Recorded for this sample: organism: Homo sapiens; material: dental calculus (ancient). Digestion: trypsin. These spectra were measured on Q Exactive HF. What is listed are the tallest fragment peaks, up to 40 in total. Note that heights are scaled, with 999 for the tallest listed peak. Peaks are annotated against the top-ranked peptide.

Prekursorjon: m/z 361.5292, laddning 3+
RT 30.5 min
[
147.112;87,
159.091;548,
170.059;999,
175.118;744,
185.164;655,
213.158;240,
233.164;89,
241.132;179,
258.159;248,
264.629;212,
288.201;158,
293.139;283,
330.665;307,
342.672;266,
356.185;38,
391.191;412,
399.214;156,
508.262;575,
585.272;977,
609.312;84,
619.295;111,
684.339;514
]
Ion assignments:
imm W	159.09
y1	175.12
internal-VL-CO	185.16
internal-VL	213.16
a2	258.16
y4++	264.63
y5++	293.14
y6++	342.67
y3	391.19
y7++	399.21
y5	585.27
y6	684.34
Best hit: WVLVGHSER - 99%
Mods: none; Elemental formula: C49H75N15O13; Monoisotopic mass: 1081.5669 Da; Mass error: -1.0 ppm; Intensity explained: 67%; Backbone bonds with an ion: 6 of 8; Order not shown by the fragments: W1-V2, S7-E8